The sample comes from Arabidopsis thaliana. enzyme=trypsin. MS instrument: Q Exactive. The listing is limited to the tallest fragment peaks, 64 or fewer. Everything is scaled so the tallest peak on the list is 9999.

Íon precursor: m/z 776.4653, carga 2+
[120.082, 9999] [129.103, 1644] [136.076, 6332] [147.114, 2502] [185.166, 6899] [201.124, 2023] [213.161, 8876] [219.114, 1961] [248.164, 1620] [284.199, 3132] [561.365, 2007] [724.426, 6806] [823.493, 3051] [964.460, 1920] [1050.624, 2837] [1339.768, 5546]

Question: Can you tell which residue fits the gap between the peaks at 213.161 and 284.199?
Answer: The gap is 71.038, which matches alanine (A), residue mass 71.037.

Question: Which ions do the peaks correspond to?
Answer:
147.114  y1 +K
248.164  y2 +T
561.365  y5 +SIL
724.426  y6 +Y
823.493  y7 +V
1050.624  y9 +NL
1339.768  y12 +AFA
213.161  b2 +VL
284.199  b3 +A
129.103  y1-18
185.166  a2
201.124  int SI
219.114  int AF
120.082  imm. F
136.076  imm. Y

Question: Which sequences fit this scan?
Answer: VLAFANLVYSILTK
ID confidence: 99%

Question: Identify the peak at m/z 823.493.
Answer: m/z 823.493 is y7: the last 7 residues (VYSILTK), charge 1+.

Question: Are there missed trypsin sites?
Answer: Count: 0.